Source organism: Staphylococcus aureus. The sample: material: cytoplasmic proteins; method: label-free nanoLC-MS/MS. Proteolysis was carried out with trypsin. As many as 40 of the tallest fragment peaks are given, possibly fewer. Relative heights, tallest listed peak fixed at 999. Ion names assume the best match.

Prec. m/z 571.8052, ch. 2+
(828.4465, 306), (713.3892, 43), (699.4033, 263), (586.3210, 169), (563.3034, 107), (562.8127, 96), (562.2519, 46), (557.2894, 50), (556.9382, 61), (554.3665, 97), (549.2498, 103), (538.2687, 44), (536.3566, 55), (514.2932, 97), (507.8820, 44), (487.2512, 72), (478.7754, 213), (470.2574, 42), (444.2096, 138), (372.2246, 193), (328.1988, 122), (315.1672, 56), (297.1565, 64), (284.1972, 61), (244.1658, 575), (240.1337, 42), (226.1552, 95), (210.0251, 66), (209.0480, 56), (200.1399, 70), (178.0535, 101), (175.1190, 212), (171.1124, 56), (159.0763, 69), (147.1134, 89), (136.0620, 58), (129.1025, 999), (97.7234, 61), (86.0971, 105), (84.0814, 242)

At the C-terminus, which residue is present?
Lysine (K).

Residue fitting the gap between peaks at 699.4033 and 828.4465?
The spacing of 129.0432 matches glutamate (E), whose residue mass is 129.0426.

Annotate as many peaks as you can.
147.1134 y1 +K; 244.1658 y2 +P; 372.2246 y4 +GA; 487.2512 y5 +D; 586.3210 y6 +V; 699.4033 y7 +L; 828.4465 y8 +E; 478.7754 y9++ +K; 514.2932 y10++ +A; 315.1672 b3 +DAK; 444.2096 b4 +E; 557.2894 b5 +L; 129.1025 y1-H2O; 226.1552 y2-H2O; 470.2574 y9-NH3++; 297.1565 b3-H2O; 159.0763 a2; 200.1399 int. AK; 84.0814 immonium K-NH3; 86.0971 immonium L/I

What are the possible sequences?
  DAKELVDGAPK [very high]

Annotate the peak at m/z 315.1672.
m/z 315.1672 is labelled b3, which refers to the first 3 residues (DAK), charge 1+.